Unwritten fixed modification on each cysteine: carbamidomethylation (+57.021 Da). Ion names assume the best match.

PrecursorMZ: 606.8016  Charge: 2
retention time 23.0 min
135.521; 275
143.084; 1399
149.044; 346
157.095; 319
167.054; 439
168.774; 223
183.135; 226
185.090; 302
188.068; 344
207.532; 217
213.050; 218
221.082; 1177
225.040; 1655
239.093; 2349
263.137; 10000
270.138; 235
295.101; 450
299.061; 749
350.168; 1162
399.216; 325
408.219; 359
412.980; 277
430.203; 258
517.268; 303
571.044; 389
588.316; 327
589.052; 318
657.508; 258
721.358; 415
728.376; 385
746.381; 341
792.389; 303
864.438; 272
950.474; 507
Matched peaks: 263.137 is y2; 350.168 is y3; 721.358 is b8; 792.389 is b9; 950.474 is b11; 157.095 is internal-SP-CO; 185.090 is internal-SP; 408.219 is internal-PPAAA
Sequences that fit:
  FGPPGPPAAASPF | 85%
PTMs: none; Monoisotopic mass: 1211.5975 Da; Mass error: -7.3 ppm; Cleavages seen: 4 of 12; From protein: Inter-alpha-trypsin inhibitor heavy chain H4 (ITIH4, Q3T052); Protein positions: 651-663; Species: Bos taurus

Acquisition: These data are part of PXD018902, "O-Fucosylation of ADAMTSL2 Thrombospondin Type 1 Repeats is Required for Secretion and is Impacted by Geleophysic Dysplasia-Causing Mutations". The sample material stems from Mus musculus. The sample: strain: HEK293T (expression host); material: purified recombinant ADAMTSL2-Myc-6xHis protein. Digest: chymotrypsin. Acquisition: HCD on Q Exactive.